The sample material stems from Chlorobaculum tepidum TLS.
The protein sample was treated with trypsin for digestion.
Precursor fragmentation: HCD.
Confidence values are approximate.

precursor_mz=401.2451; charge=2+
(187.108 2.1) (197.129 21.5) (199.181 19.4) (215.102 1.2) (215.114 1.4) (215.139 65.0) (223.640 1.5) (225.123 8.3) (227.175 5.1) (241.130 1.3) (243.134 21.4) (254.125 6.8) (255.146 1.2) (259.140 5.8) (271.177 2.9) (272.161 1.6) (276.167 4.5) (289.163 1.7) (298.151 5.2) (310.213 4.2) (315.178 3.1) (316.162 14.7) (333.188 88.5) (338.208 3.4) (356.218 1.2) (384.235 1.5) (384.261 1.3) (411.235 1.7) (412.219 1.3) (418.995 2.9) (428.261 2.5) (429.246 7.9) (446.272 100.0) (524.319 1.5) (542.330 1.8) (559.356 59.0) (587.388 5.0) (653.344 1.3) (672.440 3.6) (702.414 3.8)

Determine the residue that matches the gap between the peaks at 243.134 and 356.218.
The match is leucine or isoleucine (L/I): gap 113.084, residue mass 113.084.

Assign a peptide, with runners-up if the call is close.
1. ELIIGTR, probability 0.99

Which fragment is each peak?
276.167 y2 | 333.188 y3 | 446.272 y4 | 223.640 y4++ | 559.356 y5 | 672.440 y6 | 243.134 b2 | 356.218 b3 | 259.140 y2-NH3 | 315.178 y3-H2O | 316.162 y3-NH3 | 428.261 y4-H2O | 429.246 y4-NH3 | 542.330 y5-NH3 | 271.177 y5-H2O++ | 225.123 b2-H2O | 338.208 b3-H2O | 215.139 a2 | 199.181 internal LI-CO | 227.175 internal LI | 272.161 internal IGT

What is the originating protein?
Porphobilinogen deaminase (hemC, Q8KCJ4), residues 4 to 10.

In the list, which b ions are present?
b2 and b3.